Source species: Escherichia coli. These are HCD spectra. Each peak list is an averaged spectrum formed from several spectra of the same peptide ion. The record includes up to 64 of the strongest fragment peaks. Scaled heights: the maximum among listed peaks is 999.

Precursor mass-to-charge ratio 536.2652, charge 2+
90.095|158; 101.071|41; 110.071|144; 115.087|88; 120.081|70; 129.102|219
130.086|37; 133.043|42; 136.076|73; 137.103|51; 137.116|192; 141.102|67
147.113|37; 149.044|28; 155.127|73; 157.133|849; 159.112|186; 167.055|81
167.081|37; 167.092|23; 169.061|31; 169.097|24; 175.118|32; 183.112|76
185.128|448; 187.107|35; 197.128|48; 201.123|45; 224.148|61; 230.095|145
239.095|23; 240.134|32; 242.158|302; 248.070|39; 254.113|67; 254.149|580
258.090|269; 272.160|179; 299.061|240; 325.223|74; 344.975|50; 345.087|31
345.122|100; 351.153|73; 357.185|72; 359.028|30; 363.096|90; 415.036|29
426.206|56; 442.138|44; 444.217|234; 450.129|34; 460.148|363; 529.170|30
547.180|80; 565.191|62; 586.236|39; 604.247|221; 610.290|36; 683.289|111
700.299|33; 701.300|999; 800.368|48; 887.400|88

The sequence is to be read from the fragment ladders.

The neutral mass calculated from the precursor m/z 536.2652 and charge 2+ is 1070.516 Da.

Reading the y ions from the C-terminus, with water plus a proton (19.018) as the start:
y1 155.127: +136.109 = K(+8.01)
y2 242.158: +87.031 = S
y3 357.185: +115.027 = D
y4 444.217: +87.032 = S
y 604.247: +160.030 = a gap consistent with C + G
y 701.300: +97.053 = P
y 800.368: +99.068 = V
y 887.400: +87.032 = S
Between the last y ion and the whole peptide (MH+): 184.12 = a gap consistent with A + L/I

Reading the b ions from the N-terminus, with a proton (1.007) as the start:
b2 185.128: +184.121 = a gap consistent with A + L/I
b3 272.160: +87.032 = S

Sequence with mass gaps: {184.121}SVP{160.030}SDSK(+8.01).

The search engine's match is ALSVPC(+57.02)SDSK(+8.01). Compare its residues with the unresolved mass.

- AL: calculated 184.121, observed 184.121
- C(+57.02): calculated 160.031, observed 160.030
Whole peptide: calculated 1070.516 Da, measured 1070.516.

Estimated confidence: 99%
Peak labels: y1 155.127 | y2 242.158 | y3 357.185 | y4 444.217 | y5 604.247 | y6 701.300 | y6++ 351.153 | y7 800.368 | y8 887.400 | b2 185.128 | b3 272.160 | y1-H2O 137.116 | y2-H2O 224.148 | y4-H2O 426.206 | y5-H2O 586.236 | y6-H2O 683.289 | b3-H2O 254.149 | a2 157.133 | internal-SV-CO 159.112 | internal-SV-H2O 169.097 | internal-LS-H2O 183.112 | internal-SV 187.107 | internal-VP 197.128 | internal-LS 201.123 | internal-PC(+57.02)-CO 230.095 | internal-C(+57.02)S 248.070 | internal-PC(+57.02) 258.090 | internal-C(+57.02)SD-H2O 345.087 | internal-PC(+57.02)S 345.122 | internal-C(+57.02)SD 363.096 | internal-C(+57.02)SDS 450.129 | internal-PC(+57.02)SD 460.148 | internal-PC(+57.02)SDS 547.180 | imm C(cam) 133.043